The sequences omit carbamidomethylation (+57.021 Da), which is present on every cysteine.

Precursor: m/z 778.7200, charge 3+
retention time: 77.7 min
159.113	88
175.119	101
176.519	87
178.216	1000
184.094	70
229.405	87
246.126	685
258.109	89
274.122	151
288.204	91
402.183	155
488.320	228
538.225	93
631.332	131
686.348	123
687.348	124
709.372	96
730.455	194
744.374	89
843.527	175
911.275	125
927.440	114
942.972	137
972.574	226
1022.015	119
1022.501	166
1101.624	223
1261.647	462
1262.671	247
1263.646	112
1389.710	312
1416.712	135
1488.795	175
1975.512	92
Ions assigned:
y1 175.12
y2 288.20
y4 488.32
y5 730.46
y6 843.53
y7 972.57
y8 1101.62
y9 1261.65
y9++ 631.33
y10 1389.71
y11 1488.80
b2 274.12
b3 402.18
y10-H2O++ 686.35
y16-H2O++ 1022.02
y16-NH3++ 1022.50
b8-H2O 927.44
a2 246.13
QE internal 258.11
Potential peptides:
1. CLQEESVVQCEELK[GG]SLLR (prob. 99%)
Chemical formula: C96H164N28O35S2 | Monoisotopic mass: 2333.1355 Da | Precursor error: +1.1 ppm | Share of listed intensity explained: 60% | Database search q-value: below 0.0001 | Species: Homo sapiens

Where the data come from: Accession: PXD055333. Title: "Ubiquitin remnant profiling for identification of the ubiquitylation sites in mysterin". Organism: Homo sapiens. Recorded for this sample: strain: HEK293T; material: cells; genotype: mysterin wild type overexpression; extract: K-ε-GG ubiquitin remnant peptide enrichment. Protein digestion was performed with trypsin. These are HCD spectra acquired on Orbitrap Fusion Lumos.